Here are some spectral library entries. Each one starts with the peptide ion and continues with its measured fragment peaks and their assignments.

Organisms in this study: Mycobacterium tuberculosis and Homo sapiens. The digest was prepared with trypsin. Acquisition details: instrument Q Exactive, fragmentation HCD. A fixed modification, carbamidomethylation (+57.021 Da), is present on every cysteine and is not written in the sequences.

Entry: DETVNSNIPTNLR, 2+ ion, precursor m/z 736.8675
- 101.0710:7
- 104.0528:10
- 120.0477:6
- 120.0805:21
- 129.1019:6
- 136.0753:35
- 143.1174:6
- 147.1011:6
- 157.0967:5
- 172.1155:15
- 173.1281:16
- 175.1187:21 (y1)
- 177.1017:5
- 185.0918:6
- 197.1282:5
- 199.1798:6
- 201.1230:8
- 202.0819:9
- 215.1385:26
- 217.0810:22 (a2)
- 217.1361:81
- 227.1746:21
- 233.1310:16
- 235.1436:8
- 245.0761:35 (b2)
- 245.1309:41
- 249.1588:6
- 261.1250:10
- 263.1386:14
- 272.1707:44
- 279.0963:6
- 288.2014:6 (y2)
- 302.1523:60
- 310.1024:6
- 328.1127:51 (b3-H2O)
- 328.2215:6
- 346.1230:24 (b3)
- 388.1891:9
- 410.1730:100
- 421.2254:16
- 427.1815:14 (b4-H2O)
- 463.7365:8
- 495.2634:7
- 512.7266:7
- 523.2548:7
- 583.3205:12 (y5-NH3)
- 600.3440:97 (y5)
- 655.3492:7
- 713.4296:14 (y6)
- 742.3871:9
- 827.4719:14 (y7)
- 829.4110:9
- 908.4521:7
- 909.4536:7
- 914.5040:21 (y8)
- 926.4665:82
- 944.4706:7
- 1011.5198:11 (y9-NH3)
- 1024.4403:17
- 1028.5455:47 (y9)
- 1127.6101:7 (y10)
- 1128.6191:7 (y10 iso1)
- 1130.5530:13
- 1210.6062:6
Est. probability: 99%